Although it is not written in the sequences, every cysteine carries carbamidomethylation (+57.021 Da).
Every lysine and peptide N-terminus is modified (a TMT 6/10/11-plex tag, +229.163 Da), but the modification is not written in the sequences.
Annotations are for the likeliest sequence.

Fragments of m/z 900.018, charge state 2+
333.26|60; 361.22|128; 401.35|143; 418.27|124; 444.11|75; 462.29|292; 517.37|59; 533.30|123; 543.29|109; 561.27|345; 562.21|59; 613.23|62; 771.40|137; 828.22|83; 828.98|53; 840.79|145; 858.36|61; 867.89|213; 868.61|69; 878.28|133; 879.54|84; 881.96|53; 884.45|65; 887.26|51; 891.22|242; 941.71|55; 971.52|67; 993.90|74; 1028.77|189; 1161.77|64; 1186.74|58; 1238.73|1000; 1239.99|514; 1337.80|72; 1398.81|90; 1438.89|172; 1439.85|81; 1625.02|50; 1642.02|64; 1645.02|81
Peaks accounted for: 333.26 [a1]; 361.22 [b1]; 401.35 [y3]; 462.29 [b2]; 533.30 [a3]; 543.29 [b3-H2O]; 561.27 [b3]; 562.21 [b3 isotope]; 771.40 [b5]; 891.22 [parent-H2O++]; 941.71 [y8]; 971.52 [b7]; 1028.77 [y9]; 1186.74 [b9]; 1238.73 [y11]; 1337.80 [y12]; 1398.81 [b11]; 1438.89 [y13]; 1439.85 [y13 isotope]; 1625.02 [b13]
Candidates:
1. MTVPISITNPDLLR (prob. 0.99)
Cleavages seen: 9 of 13
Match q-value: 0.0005
Organism: Homo sapiens
Measured neutral mass: 1798.021 Da
Residues the ladder does not order: P4-I5, T8-N9, P10-D11

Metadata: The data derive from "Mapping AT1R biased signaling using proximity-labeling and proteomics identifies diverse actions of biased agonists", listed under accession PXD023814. Sample source (organism): Homo sapiens. Sample conditions: material: cells (streptavidin-enriched proximity-labeled proteins); genotype: doxycycline-inducible AT1R-APEX overexpression; extract: biotin-streptavidin enrichment; method: TMT multiplexed labeling, Orbitrap. Digestion: trypsin. Spectra were acquired by CID fragmentation. MS2 resolution: low (0.5 m/z tolerance).